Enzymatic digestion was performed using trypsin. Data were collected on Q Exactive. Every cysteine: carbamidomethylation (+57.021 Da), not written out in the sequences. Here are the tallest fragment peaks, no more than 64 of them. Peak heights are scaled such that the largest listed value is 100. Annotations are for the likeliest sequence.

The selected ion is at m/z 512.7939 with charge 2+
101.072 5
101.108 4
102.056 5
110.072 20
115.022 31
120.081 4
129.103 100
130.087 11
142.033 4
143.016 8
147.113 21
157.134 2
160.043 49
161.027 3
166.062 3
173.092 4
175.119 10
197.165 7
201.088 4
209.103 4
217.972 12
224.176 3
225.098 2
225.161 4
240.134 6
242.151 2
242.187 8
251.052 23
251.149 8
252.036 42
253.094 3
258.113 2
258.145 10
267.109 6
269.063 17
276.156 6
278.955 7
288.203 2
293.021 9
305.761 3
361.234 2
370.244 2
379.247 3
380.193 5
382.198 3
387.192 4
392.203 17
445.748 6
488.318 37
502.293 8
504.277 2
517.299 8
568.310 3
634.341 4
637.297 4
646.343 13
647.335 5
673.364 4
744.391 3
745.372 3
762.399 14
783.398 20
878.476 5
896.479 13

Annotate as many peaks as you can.
129.10: y1-H2O, 147.11: y1, 783.40: y6, 110.07: immonium H, 392.20: y6++, 646.34: y5, 896.48: y7, 130.09: y1-NH3, 258.15: y2-H2O, 517.30: y4, 242.19: b2, 276.16: y2, 878.48: b7, 102.06: immonium E, 380.19: LHE internal, 101.07: immonium Q, 387.19: y3-NH3, 101.11: a1, 225.16: b2-NH3, 379.25: b3, 224.18: b2-H2O, 504.28: parent-NH3++, 361.23: b3-H2O

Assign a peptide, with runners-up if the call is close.
KLHELQEK 0.99

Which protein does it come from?
Apolipoprotein A-I (APOA1, P02647), residues 157 to 164.

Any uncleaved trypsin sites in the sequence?
Missed cleavage count: 1; located after K1.

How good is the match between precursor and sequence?
The calculated m/z comes out at 512.7929, for an error of +1.9 ppm.

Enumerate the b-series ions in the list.
b2, b3 and b7.